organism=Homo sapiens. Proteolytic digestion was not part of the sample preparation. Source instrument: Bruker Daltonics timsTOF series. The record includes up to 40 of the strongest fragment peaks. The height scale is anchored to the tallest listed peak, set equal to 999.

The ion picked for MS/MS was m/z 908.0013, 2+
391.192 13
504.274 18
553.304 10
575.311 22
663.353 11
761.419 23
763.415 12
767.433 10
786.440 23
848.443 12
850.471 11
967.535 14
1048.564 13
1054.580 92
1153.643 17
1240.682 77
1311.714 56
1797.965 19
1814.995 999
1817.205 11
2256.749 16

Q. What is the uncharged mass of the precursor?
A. The expression (m/z − 1.00728) × 2 evaluates to 1813.988 Da.

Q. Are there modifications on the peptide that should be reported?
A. No reportable modification.

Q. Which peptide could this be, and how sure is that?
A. DKFLASVSTVLTSKYR
Estimated confidence: confident, 99%
Other possibilities: nothing close

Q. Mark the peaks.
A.
391.192 → b3
504.274 → b4
553.304 → y4
575.311 → b5
761.419 → b7
767.433 → y6
786.440 → y14^2
848.443 → b8
850.471 → y15^2
967.535 → y8
1048.564 → b10
1054.580 → y9
1153.643 → y10
1240.682 → y11
1311.714 → y12
1814.995 → parent

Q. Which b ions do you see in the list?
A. b3, b4, b5, b7, b8 and b10.

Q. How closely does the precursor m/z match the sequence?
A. The theoretical value, m/z 908.0042, yields a relative error of -3.2 ppm.

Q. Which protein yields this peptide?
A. Hemoglobin subunit alpha (HBA1, P69905), residues 127 to 142.

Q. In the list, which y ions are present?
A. y4, y6, y8, y9, y10, y11, y12, y14 and y15.